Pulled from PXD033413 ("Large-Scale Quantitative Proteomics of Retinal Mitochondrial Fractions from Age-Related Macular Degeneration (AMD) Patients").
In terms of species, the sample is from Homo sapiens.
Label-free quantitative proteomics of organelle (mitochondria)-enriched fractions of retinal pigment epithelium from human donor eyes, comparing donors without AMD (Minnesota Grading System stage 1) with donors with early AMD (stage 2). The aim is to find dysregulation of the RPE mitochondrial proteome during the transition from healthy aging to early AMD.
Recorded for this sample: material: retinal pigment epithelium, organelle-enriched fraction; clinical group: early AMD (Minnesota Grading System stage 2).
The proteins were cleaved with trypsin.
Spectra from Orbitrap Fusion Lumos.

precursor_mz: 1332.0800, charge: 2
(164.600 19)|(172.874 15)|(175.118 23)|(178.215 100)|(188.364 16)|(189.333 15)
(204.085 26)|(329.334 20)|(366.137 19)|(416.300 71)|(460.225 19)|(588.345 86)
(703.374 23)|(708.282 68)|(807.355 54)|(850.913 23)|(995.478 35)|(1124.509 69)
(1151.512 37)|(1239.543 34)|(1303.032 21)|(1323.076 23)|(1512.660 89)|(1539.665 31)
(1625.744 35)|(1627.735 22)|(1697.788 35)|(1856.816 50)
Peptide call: KGDEYDVC(cam)AIC(cam)LDEYEDGDKLR
Chance of being right: 0.99
Formula: C111H171N29O43S2
Monoisotopic mass: 2662.1527 Da
Error: -2.7 ppm
Explained intensity: 68%
Bonds covered: 11 of 21
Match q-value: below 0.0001
Source protein: E3 ubiquitin-protein ligase RNF13 (RNF13, O43567)
Residues: 233-254
Protein's organism: Homo sapiens
Measured neutral mass: 2662.145 Da
Residues the ladder does not order: K1-D6, C8-A9, C11-L12, Y15-E16, G18-D19, K20-L21
Assignments:
| m/z | ion |
|---|---|
| 175.12 | y1 |
| 416.30 | y3 |
| 588.35 | y5 |
| 703.37 | y6 |
| 995.48 | y8 |
| 1124.51 | y9 |
| 1239.54 | y10 |
| 1512.66 | y12 |
| 1625.74 | y13 |
| 1856.82 | y15 |
| 708.28 | b6 |
| 807.36 | b7 |
| 1151.51 | b10 |
| 1539.67 | b13 |
| 1323.08 | precursor-H2O^2 |